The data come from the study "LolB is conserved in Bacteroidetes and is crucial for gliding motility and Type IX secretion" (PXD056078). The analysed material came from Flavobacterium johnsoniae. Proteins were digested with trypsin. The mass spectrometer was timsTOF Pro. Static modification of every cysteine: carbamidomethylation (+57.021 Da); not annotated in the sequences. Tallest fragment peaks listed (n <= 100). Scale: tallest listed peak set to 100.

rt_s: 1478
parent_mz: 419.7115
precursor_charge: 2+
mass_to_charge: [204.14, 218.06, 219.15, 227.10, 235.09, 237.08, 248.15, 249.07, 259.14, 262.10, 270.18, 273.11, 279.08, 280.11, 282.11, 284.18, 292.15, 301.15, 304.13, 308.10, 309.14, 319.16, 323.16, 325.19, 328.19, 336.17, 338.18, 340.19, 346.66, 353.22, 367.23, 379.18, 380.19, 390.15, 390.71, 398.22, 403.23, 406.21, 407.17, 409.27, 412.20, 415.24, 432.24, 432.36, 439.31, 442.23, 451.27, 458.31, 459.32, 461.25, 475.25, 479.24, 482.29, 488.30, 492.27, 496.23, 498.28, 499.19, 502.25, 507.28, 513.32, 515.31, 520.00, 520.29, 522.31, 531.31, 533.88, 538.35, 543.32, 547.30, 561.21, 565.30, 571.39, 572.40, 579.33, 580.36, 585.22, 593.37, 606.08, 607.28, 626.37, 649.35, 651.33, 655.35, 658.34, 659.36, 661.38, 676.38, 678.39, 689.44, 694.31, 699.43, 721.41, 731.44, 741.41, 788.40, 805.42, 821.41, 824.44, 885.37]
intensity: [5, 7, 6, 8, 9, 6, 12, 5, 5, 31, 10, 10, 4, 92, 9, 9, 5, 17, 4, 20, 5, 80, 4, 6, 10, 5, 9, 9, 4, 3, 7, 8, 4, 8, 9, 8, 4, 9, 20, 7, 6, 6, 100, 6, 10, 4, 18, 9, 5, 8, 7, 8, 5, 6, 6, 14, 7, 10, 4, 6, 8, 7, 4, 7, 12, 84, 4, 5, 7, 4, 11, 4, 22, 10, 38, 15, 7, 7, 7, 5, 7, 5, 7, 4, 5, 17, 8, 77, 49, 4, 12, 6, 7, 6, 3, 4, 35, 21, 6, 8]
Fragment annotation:
| m/z | ion |
|---|---|
| 204.14 | y2 +GK |
| 319.16 | y3 +D |
| 432.24 | y4 +I |
| 531.31 | y5 +V |
| 678.39 | y6 +F |
| 407.17 | b3 +CFV |
| 301.15 | y3-H2O |
| 502.25 | b4-H2O |
| 280.11 | a2 |
| 379.18 | a3 |
| 328.19 | internal VID |
| 475.25 | internal FVID |
Ranked matches:
1. CFVIDGK - 99%
PTMs: only the fixed ones
Formula: C37H59N9O11S
Matched intensity: 37%
Bond coverage: 5 of 6
Observed mass: 837.408 Da
Residues whose order the peaks leave open: G6-K7
Likely interfering peptide: IIKPEPGAIYR, 3+, precursor 419.58. Ions: y3 451.27, y5 579.33, y6 676.38, y7 805.42